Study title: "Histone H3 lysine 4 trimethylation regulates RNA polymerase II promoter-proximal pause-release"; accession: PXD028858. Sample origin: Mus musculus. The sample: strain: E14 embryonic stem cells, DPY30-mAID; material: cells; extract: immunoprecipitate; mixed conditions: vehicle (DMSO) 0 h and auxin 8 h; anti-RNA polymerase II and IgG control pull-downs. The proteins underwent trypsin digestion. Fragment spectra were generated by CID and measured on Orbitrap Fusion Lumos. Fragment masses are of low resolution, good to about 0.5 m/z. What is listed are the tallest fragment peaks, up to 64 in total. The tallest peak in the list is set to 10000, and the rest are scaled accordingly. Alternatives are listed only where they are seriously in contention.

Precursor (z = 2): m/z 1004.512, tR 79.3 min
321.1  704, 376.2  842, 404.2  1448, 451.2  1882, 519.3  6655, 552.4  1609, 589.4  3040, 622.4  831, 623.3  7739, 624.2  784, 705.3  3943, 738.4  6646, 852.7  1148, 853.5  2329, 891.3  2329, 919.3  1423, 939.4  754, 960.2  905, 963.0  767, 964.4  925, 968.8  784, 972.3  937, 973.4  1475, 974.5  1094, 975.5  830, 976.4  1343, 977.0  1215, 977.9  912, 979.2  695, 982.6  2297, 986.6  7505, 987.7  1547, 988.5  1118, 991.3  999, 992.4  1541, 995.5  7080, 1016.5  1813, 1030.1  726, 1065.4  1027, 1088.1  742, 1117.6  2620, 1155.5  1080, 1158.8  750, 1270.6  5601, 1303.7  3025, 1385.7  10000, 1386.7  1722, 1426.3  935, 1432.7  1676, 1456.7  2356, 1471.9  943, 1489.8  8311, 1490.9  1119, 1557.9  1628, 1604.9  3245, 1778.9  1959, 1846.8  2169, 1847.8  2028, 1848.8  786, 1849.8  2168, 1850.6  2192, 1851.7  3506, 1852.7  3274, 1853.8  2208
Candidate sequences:
  (+304.21)-VDGEWTYDDATK(+304.21) - 0.99
Modified residues: a TMTpro tag on the N-terminus and a TMTpro tag on K12 | Calculated mass: 2007.0082 Da | Intensity explained: 60% | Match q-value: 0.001 | Taxon: Streptococcus sp. | Neutral mass: 2007.009 Da | Peptide ends: one end was not made by the enzyme | Order not fixed by the main ion series: none
Peak labels: a1 = 376.2; b1 = 404.2; y1 = 451.2; b2 = 519.3; y2 = 552.4; y3 = 623.3; y3 isotope = 624.2; b4 = 705.3; y4 = 738.4; y5 = 853.5; b5 = 891.3; b6 = 992.4; precursor-H2O^2+ = 995.5; y6 = 1016.5; y7 = 1117.6; b7 = 1155.5; b8 = 1270.6; y8 = 1303.7; b9 = 1385.7; b9 isotope = 1386.7; y9 = 1432.7; b10 = 1456.7; y10 = 1489.8; y10 isotope = 1490.9; b11 = 1557.9; y11 = 1604.9